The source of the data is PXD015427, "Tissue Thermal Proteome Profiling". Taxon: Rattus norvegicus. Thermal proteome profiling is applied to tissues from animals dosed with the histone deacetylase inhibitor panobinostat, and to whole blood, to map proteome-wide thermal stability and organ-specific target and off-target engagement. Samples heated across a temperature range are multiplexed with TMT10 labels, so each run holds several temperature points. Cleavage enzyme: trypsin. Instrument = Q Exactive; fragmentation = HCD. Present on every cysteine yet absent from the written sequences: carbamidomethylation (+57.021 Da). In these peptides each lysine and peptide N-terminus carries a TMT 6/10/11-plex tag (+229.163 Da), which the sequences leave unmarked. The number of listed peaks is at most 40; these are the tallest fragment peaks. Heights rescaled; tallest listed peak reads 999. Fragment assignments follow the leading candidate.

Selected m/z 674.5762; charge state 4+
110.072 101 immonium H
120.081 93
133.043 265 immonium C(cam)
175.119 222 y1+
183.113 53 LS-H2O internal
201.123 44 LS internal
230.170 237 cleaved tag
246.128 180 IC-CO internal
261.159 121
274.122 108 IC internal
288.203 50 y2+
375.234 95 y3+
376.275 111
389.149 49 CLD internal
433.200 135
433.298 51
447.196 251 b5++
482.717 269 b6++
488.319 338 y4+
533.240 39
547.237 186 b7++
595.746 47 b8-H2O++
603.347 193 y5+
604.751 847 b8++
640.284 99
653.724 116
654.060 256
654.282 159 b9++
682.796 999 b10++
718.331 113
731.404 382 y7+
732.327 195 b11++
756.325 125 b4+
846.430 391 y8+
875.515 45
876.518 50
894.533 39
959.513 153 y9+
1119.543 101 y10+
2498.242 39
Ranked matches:
1) HNCDHAEDVGVICLDGADLSLR (confident)
Theoretical neutral mass: 2694.2693 Da; Precursor error: +2.4 ppm; Explained intensity: 82%; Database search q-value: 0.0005; Protein match: Scavenger receptor cysteine-rich type 1 protein M130 (Cd163, A0A0G2JVY2); Position in protein: 245-266; Observed mass: 2694.276 Da; Order not shown by the fragments: H1-D4, G16-A17